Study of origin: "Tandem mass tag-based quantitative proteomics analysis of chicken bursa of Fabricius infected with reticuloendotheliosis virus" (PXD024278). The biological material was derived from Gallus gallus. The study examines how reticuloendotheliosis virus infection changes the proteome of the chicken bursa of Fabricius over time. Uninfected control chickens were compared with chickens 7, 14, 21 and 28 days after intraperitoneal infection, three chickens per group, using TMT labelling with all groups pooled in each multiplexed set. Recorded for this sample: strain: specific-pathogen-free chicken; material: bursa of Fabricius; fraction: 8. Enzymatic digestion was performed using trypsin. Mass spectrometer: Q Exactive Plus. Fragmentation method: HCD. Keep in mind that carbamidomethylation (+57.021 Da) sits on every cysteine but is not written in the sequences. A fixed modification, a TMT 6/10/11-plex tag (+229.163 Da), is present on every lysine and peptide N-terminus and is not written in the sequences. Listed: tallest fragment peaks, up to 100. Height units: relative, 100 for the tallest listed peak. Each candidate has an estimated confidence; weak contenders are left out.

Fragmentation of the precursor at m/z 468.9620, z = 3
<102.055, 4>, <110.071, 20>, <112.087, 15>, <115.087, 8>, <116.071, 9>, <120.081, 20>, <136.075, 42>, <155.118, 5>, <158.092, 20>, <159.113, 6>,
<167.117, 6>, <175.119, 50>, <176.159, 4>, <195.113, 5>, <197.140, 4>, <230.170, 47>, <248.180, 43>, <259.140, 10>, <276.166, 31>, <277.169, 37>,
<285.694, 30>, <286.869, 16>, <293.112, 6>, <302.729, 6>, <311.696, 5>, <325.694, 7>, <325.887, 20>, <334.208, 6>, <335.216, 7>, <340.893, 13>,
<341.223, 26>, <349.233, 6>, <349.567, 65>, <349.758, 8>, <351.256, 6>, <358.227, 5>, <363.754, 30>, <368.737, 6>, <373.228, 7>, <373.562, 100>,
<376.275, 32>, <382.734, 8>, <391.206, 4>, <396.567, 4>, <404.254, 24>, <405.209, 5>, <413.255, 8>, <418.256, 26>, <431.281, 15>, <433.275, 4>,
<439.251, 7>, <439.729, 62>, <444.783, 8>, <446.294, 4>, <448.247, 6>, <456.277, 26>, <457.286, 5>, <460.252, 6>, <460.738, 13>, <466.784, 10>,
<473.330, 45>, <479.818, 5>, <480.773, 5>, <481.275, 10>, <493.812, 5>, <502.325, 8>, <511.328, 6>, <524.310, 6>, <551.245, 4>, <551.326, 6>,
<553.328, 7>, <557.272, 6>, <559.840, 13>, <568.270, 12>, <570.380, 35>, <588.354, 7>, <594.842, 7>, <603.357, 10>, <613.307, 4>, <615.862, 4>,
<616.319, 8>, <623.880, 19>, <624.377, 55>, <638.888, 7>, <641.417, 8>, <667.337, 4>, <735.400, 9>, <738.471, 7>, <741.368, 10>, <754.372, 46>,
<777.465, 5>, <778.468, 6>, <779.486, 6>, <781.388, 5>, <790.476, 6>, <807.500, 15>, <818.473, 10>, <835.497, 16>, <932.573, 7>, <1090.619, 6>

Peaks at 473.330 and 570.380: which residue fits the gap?
The spacing of 97.050 matches proline (P), whose residue mass is 97.053.

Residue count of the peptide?
Residue count: 9.

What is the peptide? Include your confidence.
* SRPPPAPPK (prob. 99%)

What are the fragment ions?
mz,ion
230.17,cleaved tag
473.33,y2
277.17,b3-NH3²⁺
570.38,y3
376.28,y1
285.69,y3²⁺
456.28,b2-NH3
418.26,b6²⁺
835.50,b6
112.09,R-NH3 immonium
807.50,a6
818.47,b6-NH3
382.73,b5²⁺
641.42,y4
553.33,b3-NH3
325.69,b4-NH3²⁺
738.47,y5
932.57,y7
334.21,b4²⁺
460.25,int. PPPAP

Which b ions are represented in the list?
b4, b5 and b6.